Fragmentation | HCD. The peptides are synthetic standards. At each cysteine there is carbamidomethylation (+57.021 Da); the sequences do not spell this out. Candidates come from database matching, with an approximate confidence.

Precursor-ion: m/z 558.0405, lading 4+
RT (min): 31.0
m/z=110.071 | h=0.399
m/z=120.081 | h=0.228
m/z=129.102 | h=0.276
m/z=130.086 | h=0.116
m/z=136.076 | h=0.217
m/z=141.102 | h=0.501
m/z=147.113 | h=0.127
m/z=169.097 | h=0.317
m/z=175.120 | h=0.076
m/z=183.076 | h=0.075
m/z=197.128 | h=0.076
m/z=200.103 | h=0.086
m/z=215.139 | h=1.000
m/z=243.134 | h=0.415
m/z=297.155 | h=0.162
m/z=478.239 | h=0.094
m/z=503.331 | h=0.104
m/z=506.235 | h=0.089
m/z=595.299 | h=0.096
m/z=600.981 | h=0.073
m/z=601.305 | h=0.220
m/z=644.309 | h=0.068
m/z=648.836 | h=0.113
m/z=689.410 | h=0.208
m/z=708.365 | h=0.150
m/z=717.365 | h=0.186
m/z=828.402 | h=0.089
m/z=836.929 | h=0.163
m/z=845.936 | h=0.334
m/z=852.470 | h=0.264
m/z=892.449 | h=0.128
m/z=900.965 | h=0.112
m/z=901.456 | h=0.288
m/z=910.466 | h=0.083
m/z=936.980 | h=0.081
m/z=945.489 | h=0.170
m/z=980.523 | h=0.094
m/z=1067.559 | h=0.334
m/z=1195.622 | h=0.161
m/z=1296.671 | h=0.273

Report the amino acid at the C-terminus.
K, lysine.

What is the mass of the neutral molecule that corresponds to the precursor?
Mass (neutral) 2228.133 Da, computed as (m/z − 1.00728) × 4.

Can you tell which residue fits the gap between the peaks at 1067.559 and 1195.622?
gap=128.063; residue=glutamine (Q); residue mass=128.059

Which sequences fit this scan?
1. LEPAQGSLHTQSQYWRLSK 0.99

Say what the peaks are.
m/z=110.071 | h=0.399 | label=Imm-H
m/z=120.081 | h=0.228 | label=unknown
m/z=129.102 | h=0.276 | label=y1-H2O
m/z=130.086 | h=0.116 | label=y1-NH3
m/z=136.076 | h=0.217 | label=Imm-Y
m/z=141.102 | h=0.501 | label=int. PA-CO
m/z=147.113 | h=0.127 | label=y1
m/z=169.097 | h=0.317 | label=int. PA
m/z=175.120 | h=0.076 | label=unknown
m/z=183.076 | h=0.075 | label=unknown
m/z=197.128 | h=0.076 | label=unknown
m/z=200.103 | h=0.086 | label=int. AQ
m/z=215.139 | h=1.000 | label=a2
m/z=243.134 | h=0.415 | label=b2
m/z=297.155 | h=0.162 | label=int. PAQ
m/z=478.239 | h=0.094 | label=unknown
m/z=503.331 | h=0.104 | label=y4
m/z=506.235 | h=0.089 | label=unknown
m/z=595.299 | h=0.096 | label=unknown
m/z=600.981 | h=0.073 | label=unknown
m/z=601.305 | h=0.220 | label=unknown
m/z=644.309 | h=0.068 | label=unknown
m/z=648.836 | h=0.113 | label=y10(2+)
m/z=689.410 | h=0.208 | label=y5
m/z=708.365 | h=0.150 | label=y11-H2O(2+)
m/z=717.365 | h=0.186 | label=y11(2+)
m/z=828.402 | h=0.089 | label=unknown
m/z=836.929 | h=0.163 | label=y14-H2O(2+)
m/z=845.936 | h=0.334 | label=y14(2+)
m/z=852.470 | h=0.264 | label=y6
m/z=892.449 | h=0.128 | label=unknown
m/z=900.965 | h=0.112 | label=y15-H2O(2+)
m/z=901.456 | h=0.288 | label=y15-NH3(2+)
m/z=910.466 | h=0.083 | label=unknown
m/z=936.980 | h=0.081 | label=y16-NH3(2+)
m/z=945.489 | h=0.170 | label=y16(2+)
m/z=980.523 | h=0.094 | label=y7
m/z=1067.559 | h=0.334 | label=y8
m/z=1195.622 | h=0.161 | label=y9
m/z=1296.671 | h=0.273 | label=y10

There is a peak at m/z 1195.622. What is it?
The peak at m/z 1195.622 is y9: the last 9 residues (QSQYWRLSK), charge 1+.